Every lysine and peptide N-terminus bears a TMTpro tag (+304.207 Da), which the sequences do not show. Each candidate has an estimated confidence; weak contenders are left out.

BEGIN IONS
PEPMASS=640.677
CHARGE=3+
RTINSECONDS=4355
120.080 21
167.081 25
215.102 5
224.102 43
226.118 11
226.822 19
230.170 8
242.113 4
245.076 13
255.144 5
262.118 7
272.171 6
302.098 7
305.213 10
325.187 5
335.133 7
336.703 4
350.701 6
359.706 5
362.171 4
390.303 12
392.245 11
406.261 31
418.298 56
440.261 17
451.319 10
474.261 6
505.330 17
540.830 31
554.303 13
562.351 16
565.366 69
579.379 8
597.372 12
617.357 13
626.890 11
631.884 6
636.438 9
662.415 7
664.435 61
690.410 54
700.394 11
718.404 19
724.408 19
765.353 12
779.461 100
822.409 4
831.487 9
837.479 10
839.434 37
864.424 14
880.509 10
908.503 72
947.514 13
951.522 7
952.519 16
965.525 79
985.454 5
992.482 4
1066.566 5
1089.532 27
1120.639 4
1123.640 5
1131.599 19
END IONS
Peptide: TPNTLPQVSSLMGDR
Probability correct: 90%
Runners-up: none close
PTMs: only the fixed ones
Elemental formula: C75[13C]7H139N21[15N]2O27S
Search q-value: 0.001
Protein: TolB protein (Bd0632, Q6MQ52)
Taxon: Bdellovibrio bacteriovorus
What each peak is: 305.213 (tag ion), 406.261 (b1), 617.357 (b3), 690.410 (a4), 700.394 (b4-H2O), 718.404 (b4), 765.353 (y7), 831.487 (b5), 864.424 (y8), 992.482 (y9), 1089.532 (y10)

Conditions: The sample was prepared from Bdellovibrio bacteriovorus HD100. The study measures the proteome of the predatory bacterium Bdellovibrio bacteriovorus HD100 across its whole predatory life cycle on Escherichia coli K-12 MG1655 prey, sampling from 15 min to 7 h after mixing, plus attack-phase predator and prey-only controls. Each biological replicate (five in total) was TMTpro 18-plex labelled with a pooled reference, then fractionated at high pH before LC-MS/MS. Sample details: strain: HD100 and K-12 MG1655; material: cell pellet; genotype: wild type; medium: Ca/HEPES buffer. Protease: trypsin. The measurements were made on Orbitrap Fusion Lumos.